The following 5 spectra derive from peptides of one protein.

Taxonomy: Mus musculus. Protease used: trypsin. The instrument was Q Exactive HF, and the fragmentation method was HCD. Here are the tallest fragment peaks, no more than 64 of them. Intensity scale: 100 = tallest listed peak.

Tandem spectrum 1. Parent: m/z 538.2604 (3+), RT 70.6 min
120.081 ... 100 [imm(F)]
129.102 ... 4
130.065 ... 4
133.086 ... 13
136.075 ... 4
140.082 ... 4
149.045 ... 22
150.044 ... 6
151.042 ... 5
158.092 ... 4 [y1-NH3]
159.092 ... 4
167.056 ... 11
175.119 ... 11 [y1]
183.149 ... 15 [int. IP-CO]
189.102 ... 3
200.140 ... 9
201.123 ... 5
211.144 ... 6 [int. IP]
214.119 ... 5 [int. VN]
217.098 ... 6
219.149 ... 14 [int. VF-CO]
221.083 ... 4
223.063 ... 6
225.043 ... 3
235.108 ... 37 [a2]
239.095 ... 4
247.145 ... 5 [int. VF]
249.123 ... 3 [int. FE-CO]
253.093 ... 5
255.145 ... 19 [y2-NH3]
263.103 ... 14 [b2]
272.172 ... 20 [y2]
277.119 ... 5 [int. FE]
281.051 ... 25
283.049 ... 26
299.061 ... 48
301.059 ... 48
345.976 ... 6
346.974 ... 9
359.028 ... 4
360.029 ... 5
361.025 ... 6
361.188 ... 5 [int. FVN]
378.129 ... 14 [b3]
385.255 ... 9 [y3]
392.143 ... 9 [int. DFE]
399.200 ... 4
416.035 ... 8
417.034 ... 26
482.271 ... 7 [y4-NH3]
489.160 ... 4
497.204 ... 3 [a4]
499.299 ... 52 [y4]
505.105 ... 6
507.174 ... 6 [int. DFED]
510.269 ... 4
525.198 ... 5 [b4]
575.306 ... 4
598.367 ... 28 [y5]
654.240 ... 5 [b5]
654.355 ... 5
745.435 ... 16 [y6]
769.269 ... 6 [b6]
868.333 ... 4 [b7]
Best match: N[+0.9840]FDFEDVFVNIPR
Confidence in the match: high

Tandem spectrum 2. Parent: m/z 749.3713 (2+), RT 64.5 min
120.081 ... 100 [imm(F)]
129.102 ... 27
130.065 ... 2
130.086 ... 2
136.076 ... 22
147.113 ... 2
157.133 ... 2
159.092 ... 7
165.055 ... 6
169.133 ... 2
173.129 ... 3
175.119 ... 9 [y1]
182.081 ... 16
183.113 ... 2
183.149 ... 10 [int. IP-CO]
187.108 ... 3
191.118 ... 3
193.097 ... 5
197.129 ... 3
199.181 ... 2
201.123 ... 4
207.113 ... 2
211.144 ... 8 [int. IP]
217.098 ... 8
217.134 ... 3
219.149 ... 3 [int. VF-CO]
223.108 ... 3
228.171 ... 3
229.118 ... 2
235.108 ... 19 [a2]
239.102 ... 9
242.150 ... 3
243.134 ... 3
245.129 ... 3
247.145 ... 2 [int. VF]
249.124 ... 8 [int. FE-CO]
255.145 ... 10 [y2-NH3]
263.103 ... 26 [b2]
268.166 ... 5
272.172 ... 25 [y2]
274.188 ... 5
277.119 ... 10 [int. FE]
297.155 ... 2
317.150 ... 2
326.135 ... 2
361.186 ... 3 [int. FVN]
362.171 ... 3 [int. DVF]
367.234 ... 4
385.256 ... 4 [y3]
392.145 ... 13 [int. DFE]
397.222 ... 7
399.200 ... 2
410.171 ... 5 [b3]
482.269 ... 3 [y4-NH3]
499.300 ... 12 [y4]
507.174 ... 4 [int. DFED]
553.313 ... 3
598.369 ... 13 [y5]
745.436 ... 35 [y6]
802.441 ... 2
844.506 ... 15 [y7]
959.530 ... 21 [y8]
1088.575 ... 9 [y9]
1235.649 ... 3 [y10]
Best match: FDFEDVFVNIPR
Confidence in the match: high

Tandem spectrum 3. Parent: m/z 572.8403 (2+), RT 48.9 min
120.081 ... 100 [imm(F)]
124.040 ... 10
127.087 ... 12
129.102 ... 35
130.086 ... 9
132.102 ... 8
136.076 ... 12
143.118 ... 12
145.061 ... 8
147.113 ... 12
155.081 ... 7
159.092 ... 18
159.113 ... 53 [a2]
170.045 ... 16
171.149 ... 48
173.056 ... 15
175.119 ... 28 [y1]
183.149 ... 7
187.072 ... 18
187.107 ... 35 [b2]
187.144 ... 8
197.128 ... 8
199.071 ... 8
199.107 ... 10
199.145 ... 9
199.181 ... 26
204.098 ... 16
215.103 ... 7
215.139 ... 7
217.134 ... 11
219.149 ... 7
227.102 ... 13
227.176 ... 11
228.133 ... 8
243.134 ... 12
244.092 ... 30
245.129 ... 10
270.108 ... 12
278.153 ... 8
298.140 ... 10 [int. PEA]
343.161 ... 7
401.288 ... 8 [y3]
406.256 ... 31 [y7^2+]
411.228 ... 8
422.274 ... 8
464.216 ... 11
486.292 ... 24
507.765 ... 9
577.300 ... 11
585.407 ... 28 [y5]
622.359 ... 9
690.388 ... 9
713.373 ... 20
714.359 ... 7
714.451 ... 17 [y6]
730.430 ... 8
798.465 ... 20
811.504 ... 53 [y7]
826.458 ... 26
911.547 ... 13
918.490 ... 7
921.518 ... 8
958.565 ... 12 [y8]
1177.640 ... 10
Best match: SVFPEAIIIR
Confidence in the match: high

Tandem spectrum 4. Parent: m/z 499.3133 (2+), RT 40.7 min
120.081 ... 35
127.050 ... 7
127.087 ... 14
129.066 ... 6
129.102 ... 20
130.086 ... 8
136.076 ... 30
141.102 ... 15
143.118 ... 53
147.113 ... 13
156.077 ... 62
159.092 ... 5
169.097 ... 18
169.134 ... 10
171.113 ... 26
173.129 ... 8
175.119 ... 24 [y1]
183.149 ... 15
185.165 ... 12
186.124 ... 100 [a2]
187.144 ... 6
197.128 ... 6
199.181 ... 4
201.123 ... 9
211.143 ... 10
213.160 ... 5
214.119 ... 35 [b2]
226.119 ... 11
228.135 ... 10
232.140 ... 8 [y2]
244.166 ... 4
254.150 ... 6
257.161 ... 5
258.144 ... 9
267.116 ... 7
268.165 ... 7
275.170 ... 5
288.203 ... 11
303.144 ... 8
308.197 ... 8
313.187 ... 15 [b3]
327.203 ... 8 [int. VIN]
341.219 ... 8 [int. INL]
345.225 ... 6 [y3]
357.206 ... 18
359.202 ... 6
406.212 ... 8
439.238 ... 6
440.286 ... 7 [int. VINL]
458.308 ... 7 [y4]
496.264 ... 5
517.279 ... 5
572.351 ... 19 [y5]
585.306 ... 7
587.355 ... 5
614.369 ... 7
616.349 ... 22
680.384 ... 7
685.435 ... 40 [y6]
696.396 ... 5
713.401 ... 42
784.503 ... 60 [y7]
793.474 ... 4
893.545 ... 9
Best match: NVVINLIGR
Confidence in the match: high

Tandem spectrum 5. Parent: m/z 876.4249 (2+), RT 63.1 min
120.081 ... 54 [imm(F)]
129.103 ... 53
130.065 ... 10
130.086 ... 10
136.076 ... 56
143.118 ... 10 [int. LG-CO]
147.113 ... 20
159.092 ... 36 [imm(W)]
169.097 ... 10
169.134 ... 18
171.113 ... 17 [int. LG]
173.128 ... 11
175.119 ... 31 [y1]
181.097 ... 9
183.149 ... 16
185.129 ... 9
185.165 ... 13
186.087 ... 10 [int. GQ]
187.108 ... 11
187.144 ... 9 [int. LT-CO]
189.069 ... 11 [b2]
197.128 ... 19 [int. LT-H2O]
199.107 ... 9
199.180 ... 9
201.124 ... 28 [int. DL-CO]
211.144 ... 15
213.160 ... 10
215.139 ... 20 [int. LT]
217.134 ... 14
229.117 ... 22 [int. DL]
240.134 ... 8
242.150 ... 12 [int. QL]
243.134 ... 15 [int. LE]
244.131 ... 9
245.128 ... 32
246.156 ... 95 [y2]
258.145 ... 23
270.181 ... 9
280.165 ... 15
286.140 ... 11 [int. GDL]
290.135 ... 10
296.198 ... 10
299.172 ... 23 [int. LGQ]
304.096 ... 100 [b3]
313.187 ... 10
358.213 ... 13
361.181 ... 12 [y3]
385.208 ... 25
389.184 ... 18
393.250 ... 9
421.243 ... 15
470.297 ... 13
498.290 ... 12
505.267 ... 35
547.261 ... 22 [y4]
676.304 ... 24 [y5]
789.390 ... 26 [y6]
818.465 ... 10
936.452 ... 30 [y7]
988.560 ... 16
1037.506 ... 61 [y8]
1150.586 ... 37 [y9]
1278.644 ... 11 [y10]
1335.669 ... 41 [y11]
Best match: MGDLGQLTFLEWDAR
Confidence in the match: high

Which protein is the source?
NADH dehydrogenase [ubiquinone] 1 alpha subcomplex subunit 9, mitochondrial (Ndufa9, Q9DC69).

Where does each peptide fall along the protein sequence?
MGDLGQLTFLEWDAR (97-111), NVVINLIGR (124-132), NFDFEDVFVNIPR (138-150), FDFEDVFVNIPR (139-150), SVFPEAIIIR (193-202).

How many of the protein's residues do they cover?
covered=47; length=377 residues; coverage=12%